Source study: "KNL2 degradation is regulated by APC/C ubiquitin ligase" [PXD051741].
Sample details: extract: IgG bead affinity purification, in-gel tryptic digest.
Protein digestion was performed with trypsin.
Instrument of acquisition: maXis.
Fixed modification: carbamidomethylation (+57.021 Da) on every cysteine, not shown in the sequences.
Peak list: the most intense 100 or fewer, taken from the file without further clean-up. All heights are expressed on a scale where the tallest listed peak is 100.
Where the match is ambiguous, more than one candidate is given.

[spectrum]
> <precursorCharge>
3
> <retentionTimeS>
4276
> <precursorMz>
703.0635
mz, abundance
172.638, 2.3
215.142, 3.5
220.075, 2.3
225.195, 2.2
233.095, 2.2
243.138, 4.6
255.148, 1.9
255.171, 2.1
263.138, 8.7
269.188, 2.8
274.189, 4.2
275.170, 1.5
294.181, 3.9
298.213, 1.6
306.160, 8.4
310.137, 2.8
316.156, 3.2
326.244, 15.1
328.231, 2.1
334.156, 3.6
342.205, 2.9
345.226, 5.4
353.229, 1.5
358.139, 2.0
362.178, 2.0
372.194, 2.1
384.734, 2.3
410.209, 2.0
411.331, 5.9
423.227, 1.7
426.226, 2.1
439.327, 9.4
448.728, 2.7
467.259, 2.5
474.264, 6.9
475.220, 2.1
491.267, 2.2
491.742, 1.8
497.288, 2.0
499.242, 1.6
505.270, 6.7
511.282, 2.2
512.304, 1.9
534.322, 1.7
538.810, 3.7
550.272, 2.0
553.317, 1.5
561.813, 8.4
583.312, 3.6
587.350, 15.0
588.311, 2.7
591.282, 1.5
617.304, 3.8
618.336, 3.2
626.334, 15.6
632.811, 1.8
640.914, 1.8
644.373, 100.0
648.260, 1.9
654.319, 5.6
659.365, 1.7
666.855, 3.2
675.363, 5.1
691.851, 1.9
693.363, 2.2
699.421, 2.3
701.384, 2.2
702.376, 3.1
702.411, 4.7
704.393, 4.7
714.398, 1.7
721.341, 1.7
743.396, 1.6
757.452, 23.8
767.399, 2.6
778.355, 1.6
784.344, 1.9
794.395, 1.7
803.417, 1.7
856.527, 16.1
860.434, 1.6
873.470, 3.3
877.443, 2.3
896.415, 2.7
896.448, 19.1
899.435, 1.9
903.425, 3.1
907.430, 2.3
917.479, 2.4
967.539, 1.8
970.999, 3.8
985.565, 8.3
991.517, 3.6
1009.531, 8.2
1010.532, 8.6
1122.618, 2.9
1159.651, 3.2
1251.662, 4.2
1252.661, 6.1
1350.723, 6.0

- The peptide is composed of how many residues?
  Its length is 19 residues.

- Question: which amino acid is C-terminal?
  Arginine (R)

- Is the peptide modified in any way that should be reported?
  No modifications to list.

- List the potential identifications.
  TTSNHLIEIIEVLGIEAVR
Estimated probability: 0.99

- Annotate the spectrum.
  [(274.189, "y2 +VR"), (345.226, "y3 +A"), (474.264, "y4 +E"), (587.350, "y5 +I"), (294.181, "y5^2+"), (644.373, "y6 +G"), (757.452, "y7 +L"), (856.527, "y8 +V"), (985.565, "y9 +E"), (654.319, "b6"), (767.399, "b7 +I"), (896.448, "b8 +E"), (448.728, "b8^2+"), (1009.531, "b9 +I"), (505.270, "b9^2+"), (1122.618, "b10 +I"), (561.813, "b10^2+"), (1251.662, "b11 +E"), (626.334, "b11^2+"), (1350.723, "b12 +V"), (991.517, "b9-18"), (666.855, "b12-18^2+"), (873.470, "b16-17^2+"), (342.205, "internal IEV"), (1010.532, "b9 13C"), (1252.661, "b11 13C")]

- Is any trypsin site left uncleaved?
  Count: 0.